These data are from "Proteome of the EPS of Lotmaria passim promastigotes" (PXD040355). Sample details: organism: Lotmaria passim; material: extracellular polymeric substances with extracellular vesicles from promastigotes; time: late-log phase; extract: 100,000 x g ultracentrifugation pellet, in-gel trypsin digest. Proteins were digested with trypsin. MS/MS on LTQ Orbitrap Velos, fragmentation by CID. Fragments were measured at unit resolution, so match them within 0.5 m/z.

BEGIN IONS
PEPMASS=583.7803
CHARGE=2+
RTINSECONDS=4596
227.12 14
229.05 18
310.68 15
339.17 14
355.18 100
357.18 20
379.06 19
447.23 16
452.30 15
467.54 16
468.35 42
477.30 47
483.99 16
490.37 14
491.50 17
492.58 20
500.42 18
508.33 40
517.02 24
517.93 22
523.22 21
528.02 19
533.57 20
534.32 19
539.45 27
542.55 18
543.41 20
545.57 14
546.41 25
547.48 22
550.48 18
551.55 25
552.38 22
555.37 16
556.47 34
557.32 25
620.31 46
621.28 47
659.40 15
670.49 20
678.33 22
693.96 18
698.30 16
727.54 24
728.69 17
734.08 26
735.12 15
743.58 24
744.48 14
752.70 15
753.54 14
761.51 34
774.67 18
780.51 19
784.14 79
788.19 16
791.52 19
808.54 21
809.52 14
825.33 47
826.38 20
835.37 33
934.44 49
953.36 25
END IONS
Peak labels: {"y3": 379.06, "b4": 447.23, "y4": 508.33, "y5": 621.28, "b6": 659.40, "y7": 835.37, "y8": 934.44}
Assignment: TMVDVLEGM[Oxidation]R (confidence 99%)
Modified residues: oxidation on M9
Molecular formula: C47H83N13O17S2
Mass error: -0.9 ppm
Explained intensity: 14%
Cleavages seen: 6 of 9
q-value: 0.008
Observed mass: 1165.546 Da
Order taken from the database: T1-M2, G8-R10